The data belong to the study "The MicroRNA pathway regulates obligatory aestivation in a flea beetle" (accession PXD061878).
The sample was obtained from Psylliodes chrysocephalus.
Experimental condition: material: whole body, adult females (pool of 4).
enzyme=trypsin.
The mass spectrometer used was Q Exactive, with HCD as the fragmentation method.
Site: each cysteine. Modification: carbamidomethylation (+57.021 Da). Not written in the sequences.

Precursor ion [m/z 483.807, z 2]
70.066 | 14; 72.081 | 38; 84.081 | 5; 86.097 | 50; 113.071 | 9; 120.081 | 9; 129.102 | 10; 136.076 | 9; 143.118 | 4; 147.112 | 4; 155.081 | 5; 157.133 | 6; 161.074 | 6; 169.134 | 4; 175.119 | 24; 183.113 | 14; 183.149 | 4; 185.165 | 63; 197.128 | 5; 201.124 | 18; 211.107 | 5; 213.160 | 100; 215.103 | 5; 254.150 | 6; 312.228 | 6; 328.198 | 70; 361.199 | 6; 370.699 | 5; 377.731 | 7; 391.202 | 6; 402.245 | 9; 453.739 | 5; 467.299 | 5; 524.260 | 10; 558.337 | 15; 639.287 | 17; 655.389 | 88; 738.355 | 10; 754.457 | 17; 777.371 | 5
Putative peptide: VIVPGVVGAR
Certainty: confident
Chemical formula: C44H79N13O11; Monoisotopic mass: 965.6022 Da; Matched intensity: 75%; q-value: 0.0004; Source protein: Sulfite oxidase (PSYICH_LOCUS5009, A0A9P0GAI2); Position in protein: 107-116; Observed mass: 965.599 Da; Stretches of unproven order: V1-I2, G5-V6, V7-A9
Ions assigned: 70.066: P immonium | 72.081: V immonium | 86.097: L/I immonium | 155.081: internal-PG | 169.134: internal-VP-CO | 175.119: y1 | 185.165: a2 | 197.128: internal-VP | 213.160: b2 | 254.150: internal-VPG | 312.228: b3 | 328.198: y7++ | 377.731: y8++ | 402.245: y4 | 558.337: y6 | 655.389: y7 | 754.457: y8